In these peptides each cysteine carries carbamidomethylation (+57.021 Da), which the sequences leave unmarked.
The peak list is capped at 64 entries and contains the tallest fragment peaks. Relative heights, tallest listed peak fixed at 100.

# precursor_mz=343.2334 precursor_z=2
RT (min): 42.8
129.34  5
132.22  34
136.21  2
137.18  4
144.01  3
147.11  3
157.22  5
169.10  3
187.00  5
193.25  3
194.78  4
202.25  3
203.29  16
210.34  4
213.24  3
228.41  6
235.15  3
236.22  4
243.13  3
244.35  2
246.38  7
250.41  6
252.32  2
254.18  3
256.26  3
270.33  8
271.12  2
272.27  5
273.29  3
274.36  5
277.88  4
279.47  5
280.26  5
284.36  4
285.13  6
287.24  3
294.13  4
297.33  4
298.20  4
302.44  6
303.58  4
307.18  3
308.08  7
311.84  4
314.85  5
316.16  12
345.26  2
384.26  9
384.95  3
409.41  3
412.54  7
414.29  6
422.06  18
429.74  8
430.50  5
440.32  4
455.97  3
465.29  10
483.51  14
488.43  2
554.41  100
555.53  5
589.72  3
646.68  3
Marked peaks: y1 +I 132.22, y2 +A 203.29, y3 +A 274.36, b5 483.51, b6 +A 554.41, b6 M+1 555.53
Sequence: KGLIAAI - medium

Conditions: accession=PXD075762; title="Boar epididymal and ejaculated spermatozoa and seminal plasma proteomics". Derived from Sus scrofa domesticus. Sample details: strain: Pietrain; material: epididymal spermatozoa; health: mature fertile; fraction: gel band 14; extract: SDS extraction, SDS-PAGE in-gel tryptic digest. Digestion protease: trypsin. Instrument = LTQ Orbitrap Velos; fragmentation = CID. Fragment m/z values are accurate only to about 0.5.